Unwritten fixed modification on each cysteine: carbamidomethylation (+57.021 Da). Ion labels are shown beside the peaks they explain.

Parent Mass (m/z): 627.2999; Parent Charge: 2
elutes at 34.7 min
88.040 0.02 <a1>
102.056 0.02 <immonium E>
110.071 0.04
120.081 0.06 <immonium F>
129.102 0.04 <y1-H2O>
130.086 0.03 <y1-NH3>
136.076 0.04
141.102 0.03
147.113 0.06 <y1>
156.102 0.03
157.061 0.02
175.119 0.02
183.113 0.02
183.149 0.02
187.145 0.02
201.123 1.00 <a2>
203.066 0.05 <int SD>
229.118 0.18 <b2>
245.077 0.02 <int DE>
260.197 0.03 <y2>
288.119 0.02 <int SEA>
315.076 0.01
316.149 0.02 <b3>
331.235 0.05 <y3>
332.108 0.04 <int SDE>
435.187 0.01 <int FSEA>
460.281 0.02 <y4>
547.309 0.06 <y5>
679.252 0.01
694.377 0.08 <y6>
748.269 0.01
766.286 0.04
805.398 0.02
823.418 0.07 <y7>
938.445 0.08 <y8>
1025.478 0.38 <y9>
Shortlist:
- DISDEFSEAIK, probability 99%
Mods: none | Elemental formula: C54H84N12O22 | Matched intensity: 88% | Measured neutral mass: 1252.585 Da | Residues the ladder does not order: D1-I2

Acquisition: organism=Homo sapiens. Sample conditions: run type: fraction series; strain: Hep3B; material: cells; health: hepatocellular carcinoma; method: Q Exactive, data-dependent LC-MS/MS; fraction: fraction 19. How were the ions fragmented? By HCD.